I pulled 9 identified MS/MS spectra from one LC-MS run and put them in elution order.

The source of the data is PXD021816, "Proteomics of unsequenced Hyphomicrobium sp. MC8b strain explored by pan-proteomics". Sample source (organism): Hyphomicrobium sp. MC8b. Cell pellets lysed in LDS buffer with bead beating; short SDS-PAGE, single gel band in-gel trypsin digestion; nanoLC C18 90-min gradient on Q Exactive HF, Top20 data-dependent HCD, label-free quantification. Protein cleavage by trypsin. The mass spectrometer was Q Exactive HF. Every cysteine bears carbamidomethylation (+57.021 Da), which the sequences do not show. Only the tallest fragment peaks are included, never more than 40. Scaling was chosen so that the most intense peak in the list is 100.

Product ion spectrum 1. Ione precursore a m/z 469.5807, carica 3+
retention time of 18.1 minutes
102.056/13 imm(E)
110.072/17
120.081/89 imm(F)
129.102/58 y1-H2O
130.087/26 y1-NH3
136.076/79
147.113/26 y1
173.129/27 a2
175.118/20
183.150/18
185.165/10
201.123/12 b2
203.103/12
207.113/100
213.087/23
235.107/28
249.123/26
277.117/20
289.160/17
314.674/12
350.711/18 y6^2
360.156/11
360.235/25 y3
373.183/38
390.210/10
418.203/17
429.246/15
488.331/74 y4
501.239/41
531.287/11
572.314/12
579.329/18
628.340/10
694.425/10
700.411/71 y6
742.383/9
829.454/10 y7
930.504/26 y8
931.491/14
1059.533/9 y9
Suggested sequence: ISFETEPDKRGK
Est. probability: 99%
Cleavages seen: 8 of 11
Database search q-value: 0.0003
Observed mass: 1405.720 Da

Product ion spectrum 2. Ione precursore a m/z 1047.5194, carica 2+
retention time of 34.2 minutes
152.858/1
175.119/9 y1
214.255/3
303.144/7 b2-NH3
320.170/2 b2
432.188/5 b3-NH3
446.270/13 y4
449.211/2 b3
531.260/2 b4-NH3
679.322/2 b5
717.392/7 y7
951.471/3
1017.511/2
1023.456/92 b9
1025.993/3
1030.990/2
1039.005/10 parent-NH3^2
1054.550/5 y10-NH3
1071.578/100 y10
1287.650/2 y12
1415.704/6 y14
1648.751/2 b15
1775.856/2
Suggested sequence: YREVMGATDPKEAAEGTIR
Est. probability: 90%
Cleavages seen: 8 of 18
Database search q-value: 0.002
Observed mass: 2093.024 Da

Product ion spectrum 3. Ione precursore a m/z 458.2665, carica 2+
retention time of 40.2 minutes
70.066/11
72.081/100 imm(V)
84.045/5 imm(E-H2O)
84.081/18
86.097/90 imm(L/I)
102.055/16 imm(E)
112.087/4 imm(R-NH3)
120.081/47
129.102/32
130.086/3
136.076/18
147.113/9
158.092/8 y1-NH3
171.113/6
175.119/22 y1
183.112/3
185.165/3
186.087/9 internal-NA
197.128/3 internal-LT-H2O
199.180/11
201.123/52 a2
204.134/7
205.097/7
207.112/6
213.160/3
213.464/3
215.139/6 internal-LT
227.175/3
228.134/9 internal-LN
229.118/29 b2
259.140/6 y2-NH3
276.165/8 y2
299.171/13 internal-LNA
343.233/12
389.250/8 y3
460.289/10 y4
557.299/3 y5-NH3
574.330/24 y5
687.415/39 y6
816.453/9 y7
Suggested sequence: VELNALTR
Est. probability: 99%
Cleavages seen: 7 of 7
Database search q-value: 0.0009
Observed mass: 914.518 Da

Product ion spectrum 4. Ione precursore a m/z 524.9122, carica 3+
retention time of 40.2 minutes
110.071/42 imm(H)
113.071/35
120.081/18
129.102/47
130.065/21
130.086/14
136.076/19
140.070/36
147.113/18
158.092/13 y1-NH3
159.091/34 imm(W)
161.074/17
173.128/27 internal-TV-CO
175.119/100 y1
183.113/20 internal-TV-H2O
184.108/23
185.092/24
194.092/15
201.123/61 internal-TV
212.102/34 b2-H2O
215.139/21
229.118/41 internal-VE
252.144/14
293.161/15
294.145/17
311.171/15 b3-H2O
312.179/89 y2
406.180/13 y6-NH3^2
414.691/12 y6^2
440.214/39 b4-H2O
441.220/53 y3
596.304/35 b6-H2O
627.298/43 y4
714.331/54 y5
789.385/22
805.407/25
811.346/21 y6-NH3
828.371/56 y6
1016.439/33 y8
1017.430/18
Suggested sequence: QTVEVGMNSWEHR
Est. probability: 99%
Cleavages seen: 7 of 12
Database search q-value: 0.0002
Observed mass: 1571.715 Da

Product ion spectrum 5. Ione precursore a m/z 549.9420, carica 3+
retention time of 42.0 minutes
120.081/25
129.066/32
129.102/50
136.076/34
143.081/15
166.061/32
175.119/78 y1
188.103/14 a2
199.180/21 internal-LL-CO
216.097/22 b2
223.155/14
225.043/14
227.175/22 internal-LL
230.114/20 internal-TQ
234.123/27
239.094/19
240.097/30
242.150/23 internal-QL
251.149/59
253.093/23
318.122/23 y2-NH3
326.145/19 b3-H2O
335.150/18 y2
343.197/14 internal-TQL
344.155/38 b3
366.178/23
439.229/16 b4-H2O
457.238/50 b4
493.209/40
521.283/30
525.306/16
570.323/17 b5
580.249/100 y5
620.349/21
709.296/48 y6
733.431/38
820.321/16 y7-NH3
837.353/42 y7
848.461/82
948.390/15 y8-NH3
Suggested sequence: NTQLLLQQESGTCR
Est. probability: 99%
Cleavages seen: 9 of 13
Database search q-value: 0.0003
Observed mass: 1646.804 Da

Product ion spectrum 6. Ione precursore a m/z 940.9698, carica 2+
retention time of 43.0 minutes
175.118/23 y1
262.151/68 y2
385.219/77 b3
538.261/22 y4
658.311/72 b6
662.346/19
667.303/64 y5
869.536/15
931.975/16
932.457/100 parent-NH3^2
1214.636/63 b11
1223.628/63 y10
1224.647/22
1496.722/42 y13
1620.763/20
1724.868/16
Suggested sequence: RLDSADVLTKDEFESR
Est. probability: 90%
Cleavages seen: 6 of 15
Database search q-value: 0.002
Observed mass: 1879.925 Da

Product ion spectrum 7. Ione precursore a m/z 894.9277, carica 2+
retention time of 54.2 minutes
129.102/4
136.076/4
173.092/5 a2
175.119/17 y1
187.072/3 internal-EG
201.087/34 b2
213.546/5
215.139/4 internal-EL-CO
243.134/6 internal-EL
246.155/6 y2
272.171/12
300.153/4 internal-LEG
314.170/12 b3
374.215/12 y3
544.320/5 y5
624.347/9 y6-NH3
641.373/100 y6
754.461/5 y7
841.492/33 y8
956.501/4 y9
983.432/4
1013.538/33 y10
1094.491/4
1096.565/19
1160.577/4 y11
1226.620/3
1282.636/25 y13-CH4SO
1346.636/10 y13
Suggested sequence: AELEGEM[+15.9949]GDSLPGLQAR
Est. probability: 99%
Cleavages seen: 13 of 16
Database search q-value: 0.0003
Observed mass: 1787.841 Da

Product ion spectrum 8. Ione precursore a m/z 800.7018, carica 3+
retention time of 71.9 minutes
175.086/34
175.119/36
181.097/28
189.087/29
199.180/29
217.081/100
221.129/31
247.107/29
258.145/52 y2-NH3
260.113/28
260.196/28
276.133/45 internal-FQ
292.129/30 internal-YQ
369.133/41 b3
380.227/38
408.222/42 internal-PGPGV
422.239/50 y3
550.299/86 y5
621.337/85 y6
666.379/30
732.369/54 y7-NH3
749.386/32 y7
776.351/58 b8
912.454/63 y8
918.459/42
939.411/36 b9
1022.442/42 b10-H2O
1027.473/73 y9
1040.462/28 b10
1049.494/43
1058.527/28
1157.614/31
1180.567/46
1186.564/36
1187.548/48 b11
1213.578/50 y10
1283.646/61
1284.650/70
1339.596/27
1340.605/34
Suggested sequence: ACHPGPGVYTFWDYQAGAFQK
Est. probability: 99%
Cleavages seen: 11 of 20
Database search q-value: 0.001
Observed mass: 2399.084 Da

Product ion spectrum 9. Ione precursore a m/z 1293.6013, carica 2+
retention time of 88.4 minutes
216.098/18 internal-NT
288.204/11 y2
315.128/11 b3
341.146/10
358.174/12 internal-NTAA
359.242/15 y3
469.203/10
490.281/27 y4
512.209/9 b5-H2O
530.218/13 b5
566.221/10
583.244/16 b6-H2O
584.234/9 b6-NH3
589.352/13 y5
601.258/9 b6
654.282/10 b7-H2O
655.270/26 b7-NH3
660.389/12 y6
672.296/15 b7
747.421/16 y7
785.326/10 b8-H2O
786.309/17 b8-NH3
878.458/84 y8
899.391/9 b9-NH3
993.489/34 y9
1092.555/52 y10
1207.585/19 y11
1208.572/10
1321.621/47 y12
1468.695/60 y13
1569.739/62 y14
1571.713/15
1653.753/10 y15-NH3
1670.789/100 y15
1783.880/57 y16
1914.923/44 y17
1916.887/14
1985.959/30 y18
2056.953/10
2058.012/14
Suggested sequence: DAQNTAAMLTTFNDVDMSAVMALR
Est. probability: 99%
Cleavages seen: 19 of 23
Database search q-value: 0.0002
Observed mass: 2585.188 Da